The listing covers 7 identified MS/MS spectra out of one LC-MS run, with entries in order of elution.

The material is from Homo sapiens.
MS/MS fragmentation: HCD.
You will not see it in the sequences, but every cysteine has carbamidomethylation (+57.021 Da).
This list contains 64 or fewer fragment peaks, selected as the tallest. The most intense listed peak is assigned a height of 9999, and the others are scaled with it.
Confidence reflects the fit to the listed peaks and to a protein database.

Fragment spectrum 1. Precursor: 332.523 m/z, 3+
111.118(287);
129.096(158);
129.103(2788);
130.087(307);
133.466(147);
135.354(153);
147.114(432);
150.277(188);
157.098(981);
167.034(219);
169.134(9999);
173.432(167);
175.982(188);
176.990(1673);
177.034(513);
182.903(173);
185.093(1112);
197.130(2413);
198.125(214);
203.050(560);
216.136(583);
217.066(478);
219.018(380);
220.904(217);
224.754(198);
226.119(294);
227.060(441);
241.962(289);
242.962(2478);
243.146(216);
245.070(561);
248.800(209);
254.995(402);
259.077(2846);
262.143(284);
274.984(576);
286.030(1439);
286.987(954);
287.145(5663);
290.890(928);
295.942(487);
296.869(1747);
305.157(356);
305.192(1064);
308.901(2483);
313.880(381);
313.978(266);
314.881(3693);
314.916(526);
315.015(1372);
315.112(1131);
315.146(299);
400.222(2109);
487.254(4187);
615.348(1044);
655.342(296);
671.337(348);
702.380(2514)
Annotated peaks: 129.103 (y1-H2O), 130.087 (y1-NH3), 147.114 (y1), 169.134 (a2), 197.130 (b2), 262.143 (y2), 400.222 (y7 2+), 487.254 (y4), 615.348 (y5), 702.380 (y6)
Best candidate: PVPSKPQDK
Conf.: 99%
Molecular formula: C44H74N12O14
From protein: Coiled-coil domain-containing protein 97 (CCDC97, Q96F63)
Residues: 32-40
Neutral mass: 994.547 Da

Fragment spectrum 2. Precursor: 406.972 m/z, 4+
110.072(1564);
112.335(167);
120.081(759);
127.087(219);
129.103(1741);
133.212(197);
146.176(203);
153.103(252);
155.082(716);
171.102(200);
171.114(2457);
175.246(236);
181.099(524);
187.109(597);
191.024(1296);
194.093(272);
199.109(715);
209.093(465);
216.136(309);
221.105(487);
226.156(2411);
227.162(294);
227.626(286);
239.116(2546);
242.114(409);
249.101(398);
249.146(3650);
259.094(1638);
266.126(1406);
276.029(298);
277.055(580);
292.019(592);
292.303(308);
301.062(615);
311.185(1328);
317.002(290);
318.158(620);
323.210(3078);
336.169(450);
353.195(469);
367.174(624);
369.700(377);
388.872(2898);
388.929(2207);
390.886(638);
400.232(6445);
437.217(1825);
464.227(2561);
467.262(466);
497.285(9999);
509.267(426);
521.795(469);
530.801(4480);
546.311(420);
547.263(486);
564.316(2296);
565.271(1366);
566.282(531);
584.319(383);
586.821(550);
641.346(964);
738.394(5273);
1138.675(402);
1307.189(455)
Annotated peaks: 110.072 (imm H), 127.087 (internal PG-CO), 155.082 (internal PG), 171.114 (a2), 181.099 (b2-H2O), 187.109 (y2), 199.109 (b2), 221.105 (internal TH-H2O), 226.156 (internal PK), 239.116 (internal TH), 242.114 (internal PGS), 249.146 (y5 2+), 266.126 (internal HQ), 311.185 (internal PGR), 318.158 (internal PTH-H2O), 323.210 (internal PPK), 336.169 (internal PTH), 367.174 (internal THQ), 369.700 (y8 2+), 400.232 (y4), 437.217 (b4), 464.227 (internal PTHQ), 467.262 (internal PKPGS), 497.285 (y5), 521.795 (y11-H2O 2+), 530.801 (y11 2+), 547.263 (b5-H2O), 564.316 (internal PPKPGS), 565.271 (b5), 584.319 (y6), 738.394 (y8)
Best candidate: TPTHQPPKPGSPGRPA
Conf.: 95%
Molecular formula: C71H113N23O21
From protein: Coiled-coil domain-containing protein 97 (CCDC97, Q96F63)
Residues: 202-217
Neutral mass: 1623.859 Da

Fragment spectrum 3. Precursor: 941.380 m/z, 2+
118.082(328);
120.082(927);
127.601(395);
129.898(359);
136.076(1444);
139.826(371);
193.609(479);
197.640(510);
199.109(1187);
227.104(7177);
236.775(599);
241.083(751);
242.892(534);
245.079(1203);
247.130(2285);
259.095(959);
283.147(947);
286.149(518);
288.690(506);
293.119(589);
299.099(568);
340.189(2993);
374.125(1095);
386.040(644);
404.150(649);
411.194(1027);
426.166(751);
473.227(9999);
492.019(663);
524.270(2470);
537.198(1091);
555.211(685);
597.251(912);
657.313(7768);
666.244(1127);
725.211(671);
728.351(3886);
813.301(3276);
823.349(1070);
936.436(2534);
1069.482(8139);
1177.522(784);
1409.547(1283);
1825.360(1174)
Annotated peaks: 120.082 (imm F), 136.076 (imm Y), 199.109 (internal EP-CO), 227.104 (internal EP), 241.083 (internal EE-H2O), 245.079 (internal DE), 247.130 (y2), 259.095 (internal EE), 283.147 (a2), 340.189 (internal PEL), 374.125 (internal DEE), 426.166 (b3), 473.227 (y4), 537.198 (b4-H2O), 555.211 (b4), 597.251 (internal PEDAPS), 657.313 (y6), 666.244 (b5-H2O), 728.351 (y7), 813.301 (b6), 1069.482 (y10), 1409.547 (b12)
Best candidate: YFDEEEPEDAPSPELD
Conf.: 90%
Molecular formula: C82H112N16O35
From protein: Coiled-coil domain-containing protein 97 (CCDC97, Q96F63)
Residues: 326-341
Neutral mass: 1880.745 Da

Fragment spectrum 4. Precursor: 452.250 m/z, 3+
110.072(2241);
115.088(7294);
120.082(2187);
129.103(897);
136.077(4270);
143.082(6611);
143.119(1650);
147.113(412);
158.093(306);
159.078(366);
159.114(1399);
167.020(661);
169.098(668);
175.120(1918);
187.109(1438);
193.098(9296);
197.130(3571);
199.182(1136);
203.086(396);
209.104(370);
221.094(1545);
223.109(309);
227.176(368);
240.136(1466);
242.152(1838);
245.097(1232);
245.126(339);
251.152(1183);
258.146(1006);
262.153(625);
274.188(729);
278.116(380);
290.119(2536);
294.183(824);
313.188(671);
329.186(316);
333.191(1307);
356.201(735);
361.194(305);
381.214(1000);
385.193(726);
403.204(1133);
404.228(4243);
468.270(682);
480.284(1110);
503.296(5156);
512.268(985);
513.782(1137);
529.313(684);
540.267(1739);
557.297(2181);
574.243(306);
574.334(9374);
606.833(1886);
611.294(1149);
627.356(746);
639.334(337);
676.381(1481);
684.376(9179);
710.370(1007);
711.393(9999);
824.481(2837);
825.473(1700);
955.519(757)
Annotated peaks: 110.072 (imm H), 115.088 (a2), 143.082 (b2), 158.093 (y1-NH3), 159.078 (internal SA), 159.114 (internal VS-CO), 169.098 (internal VS-H2O), 175.120 (y1), 187.109 (internal VS), 203.086 (internal AM), 209.104 (internal HA), 240.136 (internal AVS-H2O), 242.152 (b3), 245.126 (y2-NH3), 251.152 (internal LH), 258.146 (internal AVS), 262.153 (y2), 290.119 (internal SAM), 313.188 (internal AVAA), 329.186 (b4), 333.191 (y3), 356.201 (y7 2+), 403.204 (internal SAML), 404.228 (y4), 503.296 (y5), 513.782 (y10 2+), 557.297 (y11 2+), 574.334 (y6), 606.833 (y12 2+), 711.393 (y7), 824.481 (y8), 955.519 (y9)
Best candidate: AAVSAMLHAVAASR
Conf.: 99%
Molecular formula: C57H99N19O17S
From protein: Coiled-coil domain-containing protein 97 (CCDC97, Q96F63)
Residues: 61-74
Neutral mass: 1353.728 Da

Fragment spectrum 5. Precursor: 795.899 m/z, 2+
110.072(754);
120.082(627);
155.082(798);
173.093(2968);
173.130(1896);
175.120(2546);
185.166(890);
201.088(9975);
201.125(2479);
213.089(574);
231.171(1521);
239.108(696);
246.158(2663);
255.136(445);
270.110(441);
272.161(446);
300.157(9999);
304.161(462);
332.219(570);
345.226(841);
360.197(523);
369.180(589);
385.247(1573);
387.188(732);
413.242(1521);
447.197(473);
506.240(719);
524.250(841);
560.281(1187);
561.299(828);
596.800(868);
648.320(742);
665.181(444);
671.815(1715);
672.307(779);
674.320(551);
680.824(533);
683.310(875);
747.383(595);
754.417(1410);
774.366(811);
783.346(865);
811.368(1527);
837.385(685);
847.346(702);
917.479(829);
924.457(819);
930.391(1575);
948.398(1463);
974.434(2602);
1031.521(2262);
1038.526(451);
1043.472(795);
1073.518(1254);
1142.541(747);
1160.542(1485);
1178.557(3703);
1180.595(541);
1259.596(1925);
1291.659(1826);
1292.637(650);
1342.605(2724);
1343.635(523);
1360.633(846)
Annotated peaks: 110.072 (imm H), 173.093 (a2), 173.130 (internal TV-CO), 201.088 (b2), 201.125 (internal TV), 231.171 (y2), 272.161 (a3), 300.157 (b3), 332.219 (y3), 360.197 (internal VIM[+15.9949]), 385.247 (a4), 387.188 (internal VGET), 413.242 (b4), 560.281 (b5), 671.815 (b12-H2O 2+), 672.307 (b12-NH3 2+), 674.320 (b6), 680.824 (b12 2+), 754.417 (y7), 837.385 (b7), 917.479 (y8), 974.434 (b8), 1031.521 (y9), 1073.518 (b9), 1160.542 (y10-H2O), 1178.557 (y10), 1259.596 (b11), 1291.659 (y11), 1342.605 (b12-H2O), 1360.633 (b12)
Best candidate: AEVIM[+15.9949]NYHVGETVL
Conf.: 99%
Molecular formula: C70H111N17O23S
From protein: Splicing factor 3B subunit 3 (SF3B3, Q15393)
Residues: 1089-1102
Neutral mass: 1589.783 Da

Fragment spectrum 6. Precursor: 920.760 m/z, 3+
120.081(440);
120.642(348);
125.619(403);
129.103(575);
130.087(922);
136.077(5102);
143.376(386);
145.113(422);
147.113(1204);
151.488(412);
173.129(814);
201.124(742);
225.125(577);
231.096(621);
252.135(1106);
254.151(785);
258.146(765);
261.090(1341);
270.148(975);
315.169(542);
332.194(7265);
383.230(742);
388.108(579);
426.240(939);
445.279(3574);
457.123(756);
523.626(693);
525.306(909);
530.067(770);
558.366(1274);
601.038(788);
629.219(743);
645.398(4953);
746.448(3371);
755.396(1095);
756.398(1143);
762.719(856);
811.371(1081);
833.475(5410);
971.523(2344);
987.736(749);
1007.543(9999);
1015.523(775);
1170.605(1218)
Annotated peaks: 129.103 (y1-H2O), 130.087 (y1-NH3), 136.077 (imm Y), 147.113 (y1), 173.129 (a2), 201.124 (b2), 258.146 (y2-NH3), 270.148 (b3-H2O), 315.169 (y3-NH3), 332.194 (y3), 383.230 (b4-H2O), 445.279 (y4), 525.306 (b6-H2O), 558.366 (y5), 645.398 (y6), 746.448 (y7), 755.396 (b8-H2O), 833.475 (y8), 1007.543 (y10), 1170.605 (y11)
Best candidate: VTSIAATELEDDDDDYSSSTSLLGQK
Conf.: 90%
Molecular formula: C114H182N28O51
From protein: Splicing factor 3B subunit 1 (SF3B1, O75533)
Residues: 55-80
Neutral mass: 2759.258 Da

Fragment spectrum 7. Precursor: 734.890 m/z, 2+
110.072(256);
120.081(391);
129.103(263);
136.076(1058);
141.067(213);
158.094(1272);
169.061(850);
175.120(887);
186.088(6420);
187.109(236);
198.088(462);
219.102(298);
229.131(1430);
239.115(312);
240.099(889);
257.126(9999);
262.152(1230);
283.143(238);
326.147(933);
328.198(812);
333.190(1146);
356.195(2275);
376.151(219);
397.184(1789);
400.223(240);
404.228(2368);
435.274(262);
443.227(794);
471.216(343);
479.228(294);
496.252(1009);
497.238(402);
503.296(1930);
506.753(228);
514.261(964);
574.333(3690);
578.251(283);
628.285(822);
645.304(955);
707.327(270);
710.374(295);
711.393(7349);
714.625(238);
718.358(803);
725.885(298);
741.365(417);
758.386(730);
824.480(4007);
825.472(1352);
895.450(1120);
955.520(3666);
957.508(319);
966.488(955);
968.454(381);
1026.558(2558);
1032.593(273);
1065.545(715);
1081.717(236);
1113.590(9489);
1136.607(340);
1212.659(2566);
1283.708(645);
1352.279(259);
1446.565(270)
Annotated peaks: 110.072 (imm H), 158.094 (a2), 169.061 (b2-NH3), 175.120 (y1), 186.088 (b2), 187.109 (internal VS), 229.131 (a3), 239.115 (b3-H2O), 240.099 (b3-NH3), 257.126 (b3), 262.152 (y2), 328.198 (a4), 333.190 (y3), 356.195 (b4), 404.228 (y4), 443.227 (b5), 496.252 (b6-H2O), 497.238 (b6-NH3), 503.296 (y5), 514.261 (b6), 574.333 (y6), 628.285 (b7-NH3), 645.304 (b7), 711.393 (y7), 725.885 (prec-H2O 2+), 741.365 (b8-NH3), 758.386 (b8), 824.480 (y8), 895.450 (b9), 955.520 (y9), 966.488 (b10), 1026.558 (y10), 1113.590 (y11), 1212.659 (y12)
Best candidate: NAAVSAMLHAVAASR
Conf.: 99%
Molecular formula: C61H105N21O19S
From protein: Coiled-coil domain-containing protein 97 (CCDC97, Q96F63)
Residues: 60-74
Neutral mass: 1467.765 Da